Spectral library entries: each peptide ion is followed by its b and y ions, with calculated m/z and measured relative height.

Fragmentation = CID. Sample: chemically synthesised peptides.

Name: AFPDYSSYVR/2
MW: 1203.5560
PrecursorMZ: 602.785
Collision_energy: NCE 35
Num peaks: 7
219.113 20 b(2)
493.733 999 y(8)^2+
567.267 10 y(9)^2+
594.256 40 b(5)
611.315 20 y(5)
774.378 20 y(6)
986.458 120 y(8)

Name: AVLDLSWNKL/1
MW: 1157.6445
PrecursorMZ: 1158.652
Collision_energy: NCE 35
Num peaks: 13
374.240 90 y(3)
399.224 150 b(4)
512.308 130 b(5)
560.319 360 y(4)
599.340 230 b(6)
647.351 519 y(5)
760.435 999 y(6)
785.419 260 b(7)
875.462 320 y(7)
899.462 370 b(8)
988.546 370 y(8)
1027.557 410 b(9)
1087.615 30 y(9)

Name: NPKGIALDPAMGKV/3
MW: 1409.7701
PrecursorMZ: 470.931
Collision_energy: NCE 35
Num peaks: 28
199.113 60 b(4)^2+
217.625 20 y(4)^2+
246.181 10 y(2)
291.174 10 b(6)^2+
301.670 999 y(6)^2+
303.203 110 y(3)
340.198 20 b(3)
347.716 100 b(7)^2+
359.184 190 y(7)^2+
397.219 30 b(4)
405.229 490 b(8)^2+
415.726 50 y(8)^2+
434.243 110 y(4)
451.244 30 y(9)^2+
453.756 110 b(9)^2+
489.274 70 b(10)^2+
505.280 60 y(5)
510.303 20 b(5)
554.795 110 b(11)^2+
581.341 80 b(6)
583.305 50 b(12)^2+
600.344 10 y(12)^2+
602.333 360 y(6)
647.353 280 b(13)^2+
648.871 60 y(13)^2+
694.425 100 b(7)
717.360 80 y(7)
809.452 320 b(8)

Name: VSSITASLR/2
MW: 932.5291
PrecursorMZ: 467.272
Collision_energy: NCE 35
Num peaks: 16
175.119 121 y(1)
187.108 272 b(2)
274.140 61 b(3)
288.203 91 y(2)
374.222 61 y(7)^2+
375.235 272 y(3)
387.224 151 b(4)
417.738 61 y(8)^2+
446.272 454 y(4)
488.271 61 b(5)
547.320 999 y(5)
559.309 91 b(6)
660.404 151 y(6)
747.436 787 y(7)
759.425 30 b(8)
834.468 151 y(8)

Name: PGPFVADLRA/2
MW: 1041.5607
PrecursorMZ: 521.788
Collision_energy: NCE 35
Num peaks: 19
155.081 20 b(2)
246.156 30 y(2)
252.134 20 b(3)
359.240 899 y(3)
396.224 20 y(7)^2+
399.203 120 b(4)
444.751 999 y(8)^2+
473.261 120 y(9)^2+
474.267 160 y(4)
477.264 260 b(9)^2+
498.271 320 b(5)
545.304 420 y(5)
569.308 80 b(6)
644.373 260 y(6)
684.335 579 b(7)
791.441 100 y(7)
797.419 40 b(8)
888.494 150 y(8)
945.515 110 y(9)

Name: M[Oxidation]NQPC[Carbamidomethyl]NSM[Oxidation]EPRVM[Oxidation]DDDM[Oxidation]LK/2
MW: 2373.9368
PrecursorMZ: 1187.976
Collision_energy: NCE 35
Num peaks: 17
407.232 20 y(3)
522.259 40 y(4)
637.286 70 y(5)
752.313 10 y(6)
984.863 20 b(16)^2+
993.407 90 y(16)^2+
995.338 10 b(8)
998.417 20 y(8)
1114.923 170 b(18)^2+
1124.380 999 b(9)
1251.571 100 y(10)
1476.603 20 b(12)
1623.638 10 b(13)
1738.665 80 b(14)
1853.692 50 b(15)
1968.719 60 b(16)
1985.807 20 y(16)

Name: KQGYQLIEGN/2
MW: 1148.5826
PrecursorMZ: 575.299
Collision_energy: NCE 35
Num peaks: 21
190.082 100 y(2)
257.161 30 b(2)
303.156 20 b(5)^2+
314.182 10 b(3)
319.125 250 y(3)
359.698 10 b(6)^2+
416.240 50 b(7)^2+
432.209 150 y(4)
477.246 100 b(4)
480.761 50 b(8)^2+
509.272 120 b(9)^2+
545.293 210 y(5)
605.304 130 b(5)
673.352 110 y(6)
718.388 280 b(6)
831.472 999 b(7)
836.415 30 y(7)
893.436 50 y(8)
960.515 480 b(8)
1017.536 170 b(9)
1021.495 10 y(9)

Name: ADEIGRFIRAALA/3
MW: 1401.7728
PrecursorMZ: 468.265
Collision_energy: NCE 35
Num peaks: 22
187.071 70 b(2)
203.139 20 y(2)
274.176 10 y(3)
316.114 50 b(3)
321.664 40 b(6)^2+
345.213 20 y(4)
381.237 50 y(7)^2+
395.198 40 b(7)^2+
429.198 150 b(4)
451.740 40 b(8)^2+
459.288 380 y(8)^2+
486.219 40 b(5)
487.798 410 y(9)^2+
501.314 40 y(5)
544.340 200 y(10)^2+
565.309 10 b(10)^2+
600.828 300 b(11)^2+
608.862 999 y(11)^2+
614.398 20 y(6)
657.370 859 b(12)^2+
666.375 90 y(12)^2+
761.467 10 y(7)

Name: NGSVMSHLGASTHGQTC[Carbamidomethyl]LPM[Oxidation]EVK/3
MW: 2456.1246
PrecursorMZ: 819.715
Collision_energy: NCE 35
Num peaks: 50
246.181 27 y(2)
259.104 14 b(3)
310.160 41 y(5)^2+
357.155 27 b(7)^2+
358.172 41 b(4)
375.224 14 y(3)
413.697 27 b(8)^2+
442.208 68 b(9)^2+
446.717 14 y(7)^2+
489.213 27 b(5)
497.241 14 y(8)^2+
561.270 27 y(9)^2+
571.767 41 b(12)^2+
576.245 41 b(6)
589.781 41 y(10)^2+
619.312 315 y(5)
640.296 110 b(13)^2+
658.310 150 y(11)^2+
668.807 137 b(14)^2+
708.834 27 y(12)^2+
713.304 82 b(7)
732.396 274 y(6)
752.350 110 y(13)^2+
783.360 410 b(16)^2+
787.869 123 y(14)^2+
826.388 55 b(8)
863.375 82 b(17)^2+
872.921 301 y(16)^2+
883.409 55 b(9)
892.427 192 y(7)
919.917 356 b(18)^2+
941.451 315 y(17)^2+
954.446 82 b(10)
968.444 27 b(19)^2+
984.967 766 y(18)^2+
993.474 164 y(8)
1041.478 150 b(11)
1050.487 999 y(19)^2+
1100.021 356 y(20)^2+
1106.483 383 b(21)^2+
1121.533 27 y(9)
1142.526 82 b(12)
1143.537 123 y(21)^2+
1156.017 137 b(22)^2+
1172.048 41 y(22)^2+
1178.554 287 y(10)
1279.585 27 b(13)
1315.613 27 y(11)
1336.606 14 b(14)
1838.827 14 b(18)

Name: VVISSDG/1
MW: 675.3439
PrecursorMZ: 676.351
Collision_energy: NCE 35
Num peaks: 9
199.144 90 b(2)
278.098 30 y(3)
312.228 160 b(3)
365.130 340 y(4)
399.260 210 b(4)
478.214 829 y(5)
486.292 180 b(5)
577.283 30 y(6)
601.319 999 b(6)